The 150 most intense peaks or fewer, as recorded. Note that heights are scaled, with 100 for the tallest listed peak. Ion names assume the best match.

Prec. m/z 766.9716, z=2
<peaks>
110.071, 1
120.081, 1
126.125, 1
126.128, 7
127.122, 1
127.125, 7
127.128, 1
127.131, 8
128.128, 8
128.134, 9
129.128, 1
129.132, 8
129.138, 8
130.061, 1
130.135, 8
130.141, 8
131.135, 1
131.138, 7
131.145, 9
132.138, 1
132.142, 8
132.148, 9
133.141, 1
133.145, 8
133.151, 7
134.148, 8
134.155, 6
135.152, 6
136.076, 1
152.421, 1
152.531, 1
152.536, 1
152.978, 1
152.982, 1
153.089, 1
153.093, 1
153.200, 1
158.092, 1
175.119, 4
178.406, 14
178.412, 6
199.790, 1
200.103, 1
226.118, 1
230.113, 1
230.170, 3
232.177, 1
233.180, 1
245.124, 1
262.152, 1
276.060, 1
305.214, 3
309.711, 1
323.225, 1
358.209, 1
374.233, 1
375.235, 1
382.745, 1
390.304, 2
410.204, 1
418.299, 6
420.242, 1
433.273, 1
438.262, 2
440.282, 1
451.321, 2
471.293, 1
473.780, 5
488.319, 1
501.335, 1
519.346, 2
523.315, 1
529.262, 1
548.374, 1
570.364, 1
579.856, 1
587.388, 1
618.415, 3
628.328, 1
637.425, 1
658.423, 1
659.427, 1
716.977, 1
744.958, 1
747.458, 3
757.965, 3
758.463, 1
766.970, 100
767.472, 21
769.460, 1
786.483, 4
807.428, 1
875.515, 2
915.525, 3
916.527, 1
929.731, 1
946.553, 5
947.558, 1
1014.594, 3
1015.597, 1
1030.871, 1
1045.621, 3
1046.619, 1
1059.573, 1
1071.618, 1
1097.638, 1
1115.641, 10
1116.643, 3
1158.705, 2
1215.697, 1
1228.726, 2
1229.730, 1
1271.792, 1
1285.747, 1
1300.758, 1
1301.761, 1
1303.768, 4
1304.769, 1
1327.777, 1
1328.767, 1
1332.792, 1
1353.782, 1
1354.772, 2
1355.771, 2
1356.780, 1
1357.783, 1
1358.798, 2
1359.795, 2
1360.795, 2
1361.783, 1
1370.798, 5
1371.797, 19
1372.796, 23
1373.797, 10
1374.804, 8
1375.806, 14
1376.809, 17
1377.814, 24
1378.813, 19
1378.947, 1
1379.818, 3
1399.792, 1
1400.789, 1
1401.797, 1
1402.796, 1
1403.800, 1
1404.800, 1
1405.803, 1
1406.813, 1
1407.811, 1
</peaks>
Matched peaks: 126.125 [reporter ion], 126.128 [reporter ion], 127.122 [reporter ion], 127.125 [reporter ion], 127.128 [reporter ion], 127.131 [reporter ion], 128.128 [reporter ion], 128.134 [reporter ion], 129.128 [reporter ion], 129.132 [reporter ion], 129.138 [reporter ion], 130.135 [reporter ion], 130.141 [reporter ion], 131.135 [reporter ion], 131.138 [reporter ion], 131.145 [reporter ion], 132.138 [reporter ion], 132.142 [reporter ion], 132.148 [reporter ion], 133.141 [reporter ion], 133.145 [reporter ion], 133.151 [reporter ion], 134.148 [reporter ion], 134.155 [reporter ion], 135.152 [reporter ion], 158.092 [y1-NH3], 175.119 [y1], 245.124 [y2-NH3], 262.152 [y2], 305.214 [tag ion], 358.209 [y3-NH3], 390.304 [a1], 418.299 [b1], 471.293 [y4-NH3], 488.319 [y4], 501.335 [b2-H2O], 519.346 [b2], 570.364 [y5-NH3], 587.388 [y5], 618.415 [b3], 658.423 [y6], 659.427 [y6 13C], 747.458 [b4], 757.965 [p-H2O 2+], 758.463 [p-H2O 2+ 13C], 766.970 [p 2+], 767.472 [p 2+ 13C], 769.460 [y7-NH3], 786.483 [y7], 875.515 [b5], 915.525 [y8], 916.527 [y8 13C], 946.553 [b6], 947.558 [b6 13C], 1014.594 [y9], 1015.597 [y9 13C], 1045.621 [b7], 1046.619 [b7 13C], 1097.638 [y10-H2O], 1115.641 [y10], 1116.643 [y10 13C], 1158.705 [b8], 1271.792 [b9]
Ranked matches:
- [TMTpro]-LTVEQAVLLSR, near certain, 99%
Modified residues: a TMTpro tag on the N-terminus
Calculated mass: 1531.9258 Da
Precursor mass error: +1.8 ppm
Matched intensity: 59%
Bond coverage: 10 of 10
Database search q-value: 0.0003
Protein: ATP synthase mitochondrial F1 complex assembly factor 2 (ATPAF2, Q8N5M1)
Position in protein: 228-238
Organism: Homo sapiens
Neutral mass: 1531.929 Da

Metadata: Sample organism: Homo sapiens. Sample details: strain: HCT116; material: cell lysate; extract: soluble fraction after 48-58 °C heat gradient; multiplexed treatments: water control, O-acetyl-ADP-ribose, ADP-ribose, nicotinamide, NAD, AMP (1 mM each). The proteins had been digested by trypsin. Acquisition: HCD on Orbitrap Fusion Lumos.